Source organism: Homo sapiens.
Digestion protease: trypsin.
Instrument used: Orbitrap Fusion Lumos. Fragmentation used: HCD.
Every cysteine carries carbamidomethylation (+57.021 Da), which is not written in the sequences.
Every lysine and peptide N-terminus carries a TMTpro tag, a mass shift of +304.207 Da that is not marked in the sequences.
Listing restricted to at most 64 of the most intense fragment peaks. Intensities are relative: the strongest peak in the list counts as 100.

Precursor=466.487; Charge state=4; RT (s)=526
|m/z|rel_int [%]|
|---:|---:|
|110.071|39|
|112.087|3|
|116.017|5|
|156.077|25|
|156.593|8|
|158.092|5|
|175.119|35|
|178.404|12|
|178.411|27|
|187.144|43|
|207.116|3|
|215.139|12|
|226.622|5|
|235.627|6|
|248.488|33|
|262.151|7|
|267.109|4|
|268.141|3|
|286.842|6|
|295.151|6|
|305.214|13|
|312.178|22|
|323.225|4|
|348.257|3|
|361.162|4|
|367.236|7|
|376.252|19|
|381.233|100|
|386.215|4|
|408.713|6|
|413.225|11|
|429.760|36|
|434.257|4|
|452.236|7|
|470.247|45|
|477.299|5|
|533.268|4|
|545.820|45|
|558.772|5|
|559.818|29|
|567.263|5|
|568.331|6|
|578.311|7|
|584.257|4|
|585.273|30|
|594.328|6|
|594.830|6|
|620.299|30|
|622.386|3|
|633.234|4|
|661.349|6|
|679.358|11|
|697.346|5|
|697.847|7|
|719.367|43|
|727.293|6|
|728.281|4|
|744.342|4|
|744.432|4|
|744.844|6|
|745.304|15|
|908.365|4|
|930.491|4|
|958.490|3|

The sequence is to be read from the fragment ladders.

The precursor at m/z 466.487 with charge 4+ has a neutral mass of 1861.919 Da.

The y series goes from the C-terminus, and its starting value is water plus a proton (19.018):
y1 175.119: +156.101 = R
y2 312.178: +137.059 = H
y3 413.225: +101.047 = T
y4 470.247: +57.022 = G
y5 585.273: +115.026 = D
y6 745.304: +160.031 = C(+57.02)
y7 908.365: +163.061 = Y
Remaining mass between the last y ion and MH+: 954.56 = a gap, left open

In the b series, reading runs from the N-terminus and begins at a proton (1.007):
b1 376.252: +375.245 = A with the terminal +304.21
b2 477.299: +101.047 = T

b 477.299 plus y 908.365 differs from the neutral mass plus two protons by 478.27 = a gap, left open

Partial sequence: AT{478.27}YCDGTHR.

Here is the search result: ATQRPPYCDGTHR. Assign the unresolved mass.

478.27 Da is QRPP, whose residues add up to 478.265.
Its calculated mass is 1861.918 Da, and the precursor gives 1861.919.

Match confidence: very high, 99%
Peak assignments: 381.233 is b4²⁺; 470.247 is y4; 110.071 is H immonium; 429.760 is b5²⁺; 175.119 is y1; 585.273 is y5; 559.818 is b7²⁺; 312.178 is y2; 376.252 is b1; 745.304 is y6; 305.214 is tag ion; 413.225 is y3; 156.593 is y2²⁺; 452.236 is y4-H2O; 697.847 is b9²⁺ iso1; 295.151 is y2-NH3; 727.293 is y6-H2O; 744.844 is y12²⁺ iso1; 235.627 is y4²⁺; 697.346 is b9²⁺; 158.092 is y1-NH3; 226.622 is y4-H2O²⁺; 567.263 is y5-H2O; 477.299 is b2; 744.342 is y12²⁺; 908.365 is y7; 386.215 is internal TQR; 633.234 is internal PPYCD; 744.432 is b4-NH3; 728.281 is y6-NH3; 207.116 is y3²⁺; 112.087 is R-NH3 immonium; 348.257 is a1